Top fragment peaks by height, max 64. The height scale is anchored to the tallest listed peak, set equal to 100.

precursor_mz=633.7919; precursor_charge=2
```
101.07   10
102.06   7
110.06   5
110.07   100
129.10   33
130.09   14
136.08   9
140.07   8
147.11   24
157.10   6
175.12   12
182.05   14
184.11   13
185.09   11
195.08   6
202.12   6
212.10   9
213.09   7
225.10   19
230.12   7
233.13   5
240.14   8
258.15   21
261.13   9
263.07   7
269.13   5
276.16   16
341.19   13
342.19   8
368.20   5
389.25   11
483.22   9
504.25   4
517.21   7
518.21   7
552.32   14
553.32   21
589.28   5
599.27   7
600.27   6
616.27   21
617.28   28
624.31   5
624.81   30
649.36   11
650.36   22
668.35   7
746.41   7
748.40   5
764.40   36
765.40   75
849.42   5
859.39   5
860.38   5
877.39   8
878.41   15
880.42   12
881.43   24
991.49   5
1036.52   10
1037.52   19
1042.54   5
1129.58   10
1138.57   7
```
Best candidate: DM[Oxidation]SGNPIM[Oxidation]LEK
Assignment confidence: 90%
Runners-up: none
Formula: C51H87N13O20S2
Error: +4.8 ppm
Share of listed intensity explained: 17%
Bond coverage: 6 of 10
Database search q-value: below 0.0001
From protein: Protoporphyrinogen oxidase (HEM14, P40012)
Taxon: Saccharomyces cerevisiae
Residues whose order the peaks leave open: D1-M2, S3-N5, I7-M8
Matched peaks:
y1 147.11
y2 276.16
y3 389.25
y5 649.36
y6 746.41
b2 263.07
y1-H2O 129.10
y1-NH3 130.09
y2-H2O 258.15
imm(E) 102.06

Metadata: Material from Saccharomyces cerevisiae was analysed. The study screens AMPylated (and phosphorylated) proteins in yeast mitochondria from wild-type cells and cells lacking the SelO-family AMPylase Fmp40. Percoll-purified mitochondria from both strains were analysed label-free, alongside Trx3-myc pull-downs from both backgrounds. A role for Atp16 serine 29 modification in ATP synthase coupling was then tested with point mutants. Conditions of this sample: material: mitochondria; genotype: wild type; method: Orbitrap Exploris 480, DDA positive mode. The protein sample was treated with trypsin for digestion. Fragmentation mode: HCD.